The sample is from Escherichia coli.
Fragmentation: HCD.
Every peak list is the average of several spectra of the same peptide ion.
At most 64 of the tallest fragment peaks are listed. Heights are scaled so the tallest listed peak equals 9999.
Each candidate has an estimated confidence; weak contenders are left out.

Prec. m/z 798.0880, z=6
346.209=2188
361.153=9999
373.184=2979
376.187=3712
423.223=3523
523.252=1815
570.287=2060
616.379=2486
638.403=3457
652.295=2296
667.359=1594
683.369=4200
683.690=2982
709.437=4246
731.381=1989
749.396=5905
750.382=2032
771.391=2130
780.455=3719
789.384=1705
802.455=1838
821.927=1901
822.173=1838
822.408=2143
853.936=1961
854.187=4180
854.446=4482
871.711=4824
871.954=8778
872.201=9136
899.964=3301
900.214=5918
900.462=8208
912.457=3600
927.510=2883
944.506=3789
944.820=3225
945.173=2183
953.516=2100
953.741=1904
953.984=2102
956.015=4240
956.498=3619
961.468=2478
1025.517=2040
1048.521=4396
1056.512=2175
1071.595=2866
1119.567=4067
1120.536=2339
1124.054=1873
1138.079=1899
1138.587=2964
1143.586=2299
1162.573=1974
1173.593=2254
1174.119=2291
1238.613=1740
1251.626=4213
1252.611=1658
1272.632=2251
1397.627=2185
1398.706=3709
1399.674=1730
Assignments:
953.52  y_7
771.39  y_12^2+
927.51  y_15^2+
956.02  y_16^2+
683.37  y_17^3+
749.40  y_19^3+
1056.51  b_11-H2O
912.46  b_18-NH3^2+
Leading candidate: ATEGTLIDTATLLAELARPDLLSGDPTHGQLAQAFNQLQHRPFR (60%)